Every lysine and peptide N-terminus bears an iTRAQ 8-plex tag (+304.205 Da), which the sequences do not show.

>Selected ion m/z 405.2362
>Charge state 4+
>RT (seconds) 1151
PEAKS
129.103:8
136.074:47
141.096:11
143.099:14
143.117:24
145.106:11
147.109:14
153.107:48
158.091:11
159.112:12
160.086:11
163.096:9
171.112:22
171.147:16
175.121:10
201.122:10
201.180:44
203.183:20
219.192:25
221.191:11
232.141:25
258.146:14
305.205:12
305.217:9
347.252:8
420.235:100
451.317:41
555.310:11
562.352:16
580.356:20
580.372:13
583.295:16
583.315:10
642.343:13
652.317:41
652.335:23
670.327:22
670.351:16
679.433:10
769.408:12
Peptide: DYSVAVVEK
How sure: firm, 99%
Formula: C59[13C]14H120N16[15N]2O22
Theoretical neutral mass: 1616.9235 Da
Explained intensity: 49%
From protein: Bacteriochlorophyll synthase (TEU_02685, A0A097QS73)
Species: Thermococcus eurythermalis
Fragment ions:
- 136.074: immonium Y
- 143.117: int. VA-CO
- 171.112: int. VA
- 420.235: b1
- 451.317: y1
- 555.310: a2
- 562.352: y2-H2O
- 580.356: y2
- 583.295: b2
- 642.343: a3
- 652.317: b3-H2O
- 670.327: b3
- 679.433: y3
- 769.408: b4

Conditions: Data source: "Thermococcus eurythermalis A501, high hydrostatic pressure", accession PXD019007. Taxon: Thermococcus eurythermalis. The sample: strain: A501; material: cells; medium: Thermococcales rich medium; genome: CP008887-CP008888. Proteolysis was carried out with trypsin. MS instrument: TripleTOF 5600.